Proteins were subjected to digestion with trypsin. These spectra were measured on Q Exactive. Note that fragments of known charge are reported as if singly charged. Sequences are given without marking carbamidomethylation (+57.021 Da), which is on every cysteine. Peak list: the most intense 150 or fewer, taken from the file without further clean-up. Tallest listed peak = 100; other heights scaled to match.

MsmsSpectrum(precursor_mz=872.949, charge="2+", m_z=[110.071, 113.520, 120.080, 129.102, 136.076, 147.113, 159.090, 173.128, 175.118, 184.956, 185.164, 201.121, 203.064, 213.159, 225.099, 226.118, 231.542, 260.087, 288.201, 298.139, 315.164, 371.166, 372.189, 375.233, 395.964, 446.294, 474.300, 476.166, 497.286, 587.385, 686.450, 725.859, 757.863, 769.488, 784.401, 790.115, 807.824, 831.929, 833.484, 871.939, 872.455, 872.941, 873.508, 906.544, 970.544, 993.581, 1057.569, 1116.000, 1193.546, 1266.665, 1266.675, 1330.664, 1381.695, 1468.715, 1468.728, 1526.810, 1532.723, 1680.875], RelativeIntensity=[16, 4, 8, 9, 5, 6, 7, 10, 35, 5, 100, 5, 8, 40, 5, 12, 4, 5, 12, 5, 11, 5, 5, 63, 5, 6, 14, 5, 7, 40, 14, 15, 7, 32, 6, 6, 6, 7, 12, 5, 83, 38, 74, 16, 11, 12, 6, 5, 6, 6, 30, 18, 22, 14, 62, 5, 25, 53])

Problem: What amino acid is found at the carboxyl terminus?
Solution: Arginine, i.e. R.

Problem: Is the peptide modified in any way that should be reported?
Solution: Yes. To report: oxidation on M10.

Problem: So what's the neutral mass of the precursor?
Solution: The expression (m/z − 1.00728) × 2 evaluates to 1743.883 Da.

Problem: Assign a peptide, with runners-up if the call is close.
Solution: LVSDGTDSHM[Oxidation]VLVSLR - 99%

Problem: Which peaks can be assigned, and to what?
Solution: 110.071: H immonium, 173.128: int SL-28, 175.118: y1, 185.164: a2, 201.121: int SL, 203.064: int SD, 213.159: b2, 225.099: int SH, 260.087: int SDG, 288.201: y2, 375.233: y3, 474.300: y4, 587.385: y5, 686.450: y6, 757.863: y14-18^2+, 769.488: y7-64, 833.484: y7, 872.941: precursor^2+, 906.544: y8-64, 970.544: y8, 993.581: y9-64, 1057.569: y9, 1266.675: y12-64, 1330.664: y12, 1381.695: y13-64, 1468.728: y14-64, 1532.723: y14

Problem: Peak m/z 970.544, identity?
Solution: m/z 970.544, ion y8, the last 8 residues (HMVLVSLR), charge 1+.